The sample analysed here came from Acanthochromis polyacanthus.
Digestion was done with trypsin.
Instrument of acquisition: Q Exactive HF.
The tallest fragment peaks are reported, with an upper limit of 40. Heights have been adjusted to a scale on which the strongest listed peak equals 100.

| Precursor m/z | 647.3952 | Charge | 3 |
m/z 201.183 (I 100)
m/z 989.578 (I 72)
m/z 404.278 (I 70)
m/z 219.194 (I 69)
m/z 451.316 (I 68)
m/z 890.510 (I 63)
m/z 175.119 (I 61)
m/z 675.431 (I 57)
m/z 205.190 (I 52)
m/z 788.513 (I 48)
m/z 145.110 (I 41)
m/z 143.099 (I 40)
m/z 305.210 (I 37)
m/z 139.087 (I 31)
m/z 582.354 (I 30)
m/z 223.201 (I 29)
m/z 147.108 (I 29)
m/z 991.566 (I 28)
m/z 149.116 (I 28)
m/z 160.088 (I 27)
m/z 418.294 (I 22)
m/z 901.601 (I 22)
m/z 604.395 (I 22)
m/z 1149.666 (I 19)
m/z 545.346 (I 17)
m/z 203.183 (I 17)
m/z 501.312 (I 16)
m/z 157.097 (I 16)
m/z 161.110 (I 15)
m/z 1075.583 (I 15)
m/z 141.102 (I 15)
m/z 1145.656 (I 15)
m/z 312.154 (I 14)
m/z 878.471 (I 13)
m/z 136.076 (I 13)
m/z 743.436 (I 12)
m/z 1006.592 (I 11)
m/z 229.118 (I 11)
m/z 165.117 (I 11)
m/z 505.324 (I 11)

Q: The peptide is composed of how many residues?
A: It contains 12 residues.

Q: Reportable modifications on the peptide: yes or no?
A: Yes, the peptide bears an iTRAQ 8-plex tag on the N-terminus and an iTRAQ 8-plex tag on K12.

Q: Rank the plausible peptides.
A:
  [+304.2054]-SLVALLVETQMK[+304.2054] (almost certain, 99%)

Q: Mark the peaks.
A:
451.316  y1
582.354  y2
505.324  b2
604.395  b3
675.431  b4
788.513  b5
901.601  b6
305.210  tag ion